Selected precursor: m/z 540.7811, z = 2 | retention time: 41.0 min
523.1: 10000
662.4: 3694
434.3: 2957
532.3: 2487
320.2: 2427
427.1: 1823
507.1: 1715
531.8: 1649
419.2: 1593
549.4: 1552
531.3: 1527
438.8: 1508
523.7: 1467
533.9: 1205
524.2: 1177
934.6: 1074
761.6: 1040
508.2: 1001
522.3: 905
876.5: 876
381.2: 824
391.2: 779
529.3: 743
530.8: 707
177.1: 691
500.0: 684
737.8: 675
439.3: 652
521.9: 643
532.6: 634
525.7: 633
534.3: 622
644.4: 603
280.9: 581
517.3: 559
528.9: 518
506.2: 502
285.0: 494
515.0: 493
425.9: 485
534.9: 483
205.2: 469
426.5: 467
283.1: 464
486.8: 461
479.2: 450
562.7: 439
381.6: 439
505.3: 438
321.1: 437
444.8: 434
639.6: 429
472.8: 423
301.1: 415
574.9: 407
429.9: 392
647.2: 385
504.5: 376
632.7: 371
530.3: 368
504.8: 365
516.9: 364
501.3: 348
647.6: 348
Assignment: GFDVIDRMK
Posterior probability: 0.99
Molecular formula: C47H77N13O14S
Calculated monoisotopic mass: 1079.5434 Da
Cleavages seen: 6 of 8
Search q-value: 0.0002
Neutral mass: 1079.548 Da
Order not shown by the fragments: G1-F2, R7-M8
What each peak is: a2 = 177.1, b2 = 205.2, b3 = 320.2, a4 = 391.2, b4 = 419.2, y3 = 434.3, y7(2+) = 438.8, y4-H2O = 531.3, prec-H2O(2+) = 531.8, y4 = 549.4, y5-H2O = 644.4, y5 = 662.4, y6 = 761.6, y7 = 876.5, b8 = 934.6

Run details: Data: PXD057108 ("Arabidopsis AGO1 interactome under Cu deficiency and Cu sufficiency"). Derived from Arabidopsis thaliana. Sample details: strain: Col-0; material: seedlings; time: 12 days growth; extract: Strep-Tactin affinity purification of TST-AGO1 complexes. Protein digestion was performed with trypsin. The peptide ions were fragmented by CID; the mass spectrometer was Orbitrap Fusion. MS2 resolution: low (0.5 m/z tolerance).